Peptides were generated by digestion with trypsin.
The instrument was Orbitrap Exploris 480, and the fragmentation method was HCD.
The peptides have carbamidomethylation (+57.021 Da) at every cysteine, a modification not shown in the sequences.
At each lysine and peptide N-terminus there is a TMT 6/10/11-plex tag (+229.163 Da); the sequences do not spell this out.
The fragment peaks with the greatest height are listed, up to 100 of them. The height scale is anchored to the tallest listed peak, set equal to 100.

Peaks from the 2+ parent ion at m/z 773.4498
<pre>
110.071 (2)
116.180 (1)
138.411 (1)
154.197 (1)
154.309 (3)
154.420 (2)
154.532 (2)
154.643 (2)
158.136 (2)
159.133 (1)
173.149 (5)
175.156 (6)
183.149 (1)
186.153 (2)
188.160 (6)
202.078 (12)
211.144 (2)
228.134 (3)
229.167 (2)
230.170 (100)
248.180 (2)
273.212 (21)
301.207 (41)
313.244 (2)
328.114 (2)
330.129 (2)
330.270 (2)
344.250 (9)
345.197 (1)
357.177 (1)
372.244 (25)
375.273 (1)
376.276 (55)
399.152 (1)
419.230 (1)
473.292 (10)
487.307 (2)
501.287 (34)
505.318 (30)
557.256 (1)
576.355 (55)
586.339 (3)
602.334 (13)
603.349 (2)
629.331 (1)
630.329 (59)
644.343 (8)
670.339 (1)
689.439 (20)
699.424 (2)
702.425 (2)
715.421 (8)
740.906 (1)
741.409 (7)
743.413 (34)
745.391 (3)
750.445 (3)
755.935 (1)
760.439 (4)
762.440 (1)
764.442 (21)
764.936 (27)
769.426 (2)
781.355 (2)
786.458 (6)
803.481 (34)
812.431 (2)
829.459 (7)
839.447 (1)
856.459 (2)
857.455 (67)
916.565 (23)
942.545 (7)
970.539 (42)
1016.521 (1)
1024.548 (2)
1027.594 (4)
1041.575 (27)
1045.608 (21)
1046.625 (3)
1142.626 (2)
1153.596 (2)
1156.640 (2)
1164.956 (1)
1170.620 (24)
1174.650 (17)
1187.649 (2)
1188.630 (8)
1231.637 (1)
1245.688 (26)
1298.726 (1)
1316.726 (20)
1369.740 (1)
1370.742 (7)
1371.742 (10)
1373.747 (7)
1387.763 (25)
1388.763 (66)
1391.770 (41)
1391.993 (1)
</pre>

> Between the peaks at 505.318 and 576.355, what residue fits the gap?
Peak-to-peak difference 71.037; matches alanine (A), residue mass 71.037.

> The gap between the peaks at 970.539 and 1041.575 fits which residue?
The difference is 71.036, which corresponds to alanine (A), residue mass 71.037.

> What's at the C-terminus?
The residue is lysine (K).

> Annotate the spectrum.
228.134 (int. LN); 230.170 (cleaved tag); 273.212 (a1); 301.207 (b1); 330.129 (int. AEE); 344.250 (a2); 357.177 (int. ELN); 372.244 (b2); 376.276 (y1); 473.292 (a3); 487.307 (y2-H2O); 501.287 (b3); 505.318 (y2); 576.355 (y3); 602.334 (a4); 630.329 (b4); 689.439 (y4); 715.421 (a5); 743.413 (b5); 764.442 (p-H2O++); 764.936 (p-NH3++); 786.458 (y5-NH3); 803.481 (y5); 829.459 (a6); 839.447 (b6-H2O); 857.455 (b6); 916.565 (y6); 942.545 (a7); 970.539 (b7); 1024.548 (b8-NH3); 1027.594 (y7-H2O); 1041.575 (b8); 1045.608 (y7); 1142.626 (a9); 1153.596 (b9-NH3); 1156.640 (y8-H2O); 1170.620 (b9); 1174.650 (y8); 1245.688 (y9)

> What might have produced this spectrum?
AAEELNIAEK [secure]

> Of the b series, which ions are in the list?
b1, b2, b3, b4, b5, b6, b7, b8 and b9.

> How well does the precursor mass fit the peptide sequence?
Error +2.2 ppm vs. calculated m/z 773.4481.

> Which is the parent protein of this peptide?
Tetratricopeptide repeat protein (EU348_19050, A0A411DS51, Chryseobacterium indologenes), residues 139 to 148.